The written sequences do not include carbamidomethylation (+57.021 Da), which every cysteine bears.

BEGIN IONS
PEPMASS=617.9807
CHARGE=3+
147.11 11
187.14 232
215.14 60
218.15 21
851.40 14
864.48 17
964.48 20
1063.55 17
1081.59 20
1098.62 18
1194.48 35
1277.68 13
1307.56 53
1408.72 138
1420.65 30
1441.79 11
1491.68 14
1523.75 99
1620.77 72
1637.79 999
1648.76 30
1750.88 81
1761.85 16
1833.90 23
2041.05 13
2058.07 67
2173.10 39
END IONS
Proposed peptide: TLNDMRQEYEQLIAK
Posterior probability: 99%
Mods: none; Chemical formula: C79H130N22O27S; Matched intensity: 81%; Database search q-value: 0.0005; Protein: Keratin, type I cytoskeletal 9 (KRT9, P35527); Observed mass: 1850.920 Da; Residues the ladder does not order: R6-E8, Y9-I13
Assigned peaks:
- 147.11: y(1)
- 187.14: a(2)
- 215.14: b(2)
- 218.15: y(2)
- 864.48: y(7)
- 1277.68: y(10)
- 1408.72: y(11)
- 1523.75: y(12)
- 1620.77: y(13)-NH3
- 1637.79: y(13)
- 1750.88: y(14)

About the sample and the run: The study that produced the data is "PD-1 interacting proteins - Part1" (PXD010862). Derived from Mus musculus. Recorded for this sample: material: CD4+ effector T cells; extract: Strep-Tactin affinity purification of PD-1 complexes. Peptides were produced with trypsin as the protease. The mass spectrometer used for acquisition was Orbitrap Fusion Lumos. Fragment m/z values are singly charged equivalents where a charge could be assigned, and as recorded otherwise.